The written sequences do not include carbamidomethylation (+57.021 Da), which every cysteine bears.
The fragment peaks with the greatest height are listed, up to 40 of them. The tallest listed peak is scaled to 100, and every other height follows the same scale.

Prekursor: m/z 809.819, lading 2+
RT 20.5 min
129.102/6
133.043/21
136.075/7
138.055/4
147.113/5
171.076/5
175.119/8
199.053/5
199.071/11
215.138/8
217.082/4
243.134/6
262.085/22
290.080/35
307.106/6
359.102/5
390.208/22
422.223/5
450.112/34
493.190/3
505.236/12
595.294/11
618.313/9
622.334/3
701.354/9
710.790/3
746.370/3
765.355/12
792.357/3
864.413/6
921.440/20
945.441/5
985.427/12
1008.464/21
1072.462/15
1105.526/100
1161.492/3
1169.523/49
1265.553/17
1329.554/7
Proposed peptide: CECPSGYM(+15.99)LDASGR
Est. probability: 0.99
PTMs: oxidation on M8
Theoretical neutral mass: 1617.6222 Da
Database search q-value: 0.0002
From protein: Fibrillin-2 (LOC100577456, A0A7M7MRJ5)
Position in protein: 2154-2167
Measured neutral mass: 1617.623 Da
Order not fixed by the main ion series: C1-E2, G6-Y7, A11-G13
Peaks accounted for: 133.043 (a1); 136.075 (imm. Y); 175.119 (y1); 262.085 (a2); 290.080 (b2); 390.208 (y4); 450.112 (b3); 505.236 (y5); 618.313 (y6); 701.354 (y7-CH4SO); 765.355 (y7); 921.440 (y9-CH4SO); 985.427 (y9); 1072.462 (y10); 1105.526 (y11-CH4SO); 1169.523 (y11); 1265.553 (y12-CH4SO); 1329.554 (y12)

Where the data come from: The sample was obtained from Apis mellifera. Peptides were generated by digestion with trypsin. Recorded on Q Exactive.